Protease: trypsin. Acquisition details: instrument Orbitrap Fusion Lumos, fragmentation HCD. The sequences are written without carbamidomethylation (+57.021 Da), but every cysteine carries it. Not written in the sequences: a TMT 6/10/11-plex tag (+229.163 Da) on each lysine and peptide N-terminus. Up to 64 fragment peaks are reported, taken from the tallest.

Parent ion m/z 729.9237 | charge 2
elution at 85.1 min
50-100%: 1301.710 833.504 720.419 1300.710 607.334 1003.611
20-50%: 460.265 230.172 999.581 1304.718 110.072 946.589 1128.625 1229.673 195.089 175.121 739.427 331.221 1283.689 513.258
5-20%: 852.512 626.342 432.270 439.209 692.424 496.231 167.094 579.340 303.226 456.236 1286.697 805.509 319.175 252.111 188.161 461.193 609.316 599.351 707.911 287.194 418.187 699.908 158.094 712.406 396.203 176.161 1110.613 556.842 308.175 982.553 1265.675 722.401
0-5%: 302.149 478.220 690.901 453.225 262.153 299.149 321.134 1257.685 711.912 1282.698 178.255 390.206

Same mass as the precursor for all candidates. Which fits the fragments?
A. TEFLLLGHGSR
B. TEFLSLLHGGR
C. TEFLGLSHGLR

A: TEFLLLGHGSR. The matched b and y ions number 18 for A, 9 for B and 9 for C.

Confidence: 99%
Assignments: b5 833.504 | b4 720.419 | b3 607.334 | b7 1003.611 | b2 460.265 | tag ion 230.172 | y9 999.581 | H immonium 110.072 | b6 946.589 | y10 1128.625 | int(GH) 195.089 | y1 175.121 | y7 739.427 | b1 331.221 | y5 513.258 | y8 852.512 | y6 626.342 | a2 432.270 | y4-NH3 439.209 | a4 692.424 | y5-NH3 496.231 | int(GH-CO) 167.094 | a3 579.340 | a1 303.226 | y4 456.236 | a5 805.509 | y3 319.175 | int(GHG) 252.111 | y6-NH3 609.316 | b9++ 599.351 | y1-NH3 158.094 | y10-H2O 1110.613 | int(LGH) 308.175 | y9-NH3 982.553 | y7-NH3 722.401 | y3-NH3 302.149 | y2 262.153 | int(EFL) 390.206